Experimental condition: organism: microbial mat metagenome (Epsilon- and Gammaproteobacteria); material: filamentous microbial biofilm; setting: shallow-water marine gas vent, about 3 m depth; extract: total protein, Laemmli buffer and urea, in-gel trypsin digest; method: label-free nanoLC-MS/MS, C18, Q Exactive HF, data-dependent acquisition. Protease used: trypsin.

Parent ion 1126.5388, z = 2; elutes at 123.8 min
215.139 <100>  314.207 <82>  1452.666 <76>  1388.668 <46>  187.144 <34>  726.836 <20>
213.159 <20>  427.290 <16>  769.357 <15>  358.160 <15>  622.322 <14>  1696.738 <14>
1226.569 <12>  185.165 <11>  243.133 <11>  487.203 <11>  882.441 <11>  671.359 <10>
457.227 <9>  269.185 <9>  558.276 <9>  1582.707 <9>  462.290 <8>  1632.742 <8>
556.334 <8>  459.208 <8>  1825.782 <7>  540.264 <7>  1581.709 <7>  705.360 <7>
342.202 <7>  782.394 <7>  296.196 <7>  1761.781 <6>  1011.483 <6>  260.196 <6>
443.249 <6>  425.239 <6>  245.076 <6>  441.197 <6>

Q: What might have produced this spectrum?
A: TLVLEDEPETNELM(ox)C(cam)TTLK - very high

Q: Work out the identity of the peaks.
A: 185.17 is int. LV-28; 187.14 is a2; 213.16 is int. LV; 215.14 is b2; 243.13 is int. LE; 245.08 is int. ED; 260.20 is y2; 296.20 is b3-18; 314.21 is b3; 342.20 is int. VLE; 358.16 is int. LED; 427.29 is b4; 457.23 is int. VLED; 462.29 is y4; 487.20 is int. LEDE; 556.33 is b5; 622.32 is y5; 671.36 is b6; 705.36 is y6-64; 726.84 is y12(2+); 769.36 is y6; 782.39 is b7-18; 882.44 is y7; 1011.48 is y8; 1226.57 is y10; 1388.67 is y12-64; 1452.67 is y12; 1581.71 is y13; 1582.71 is y13 M+1; 1632.74 is y14-64; 1696.74 is y14; 1761.78 is y15-64; 1825.78 is y15

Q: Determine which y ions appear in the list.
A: y2, y4, y5, y6, y7, y8, y10, y12, y13, y14 and y15.

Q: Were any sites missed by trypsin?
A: None.

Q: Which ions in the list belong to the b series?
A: b2, b3, b4, b5 and b6.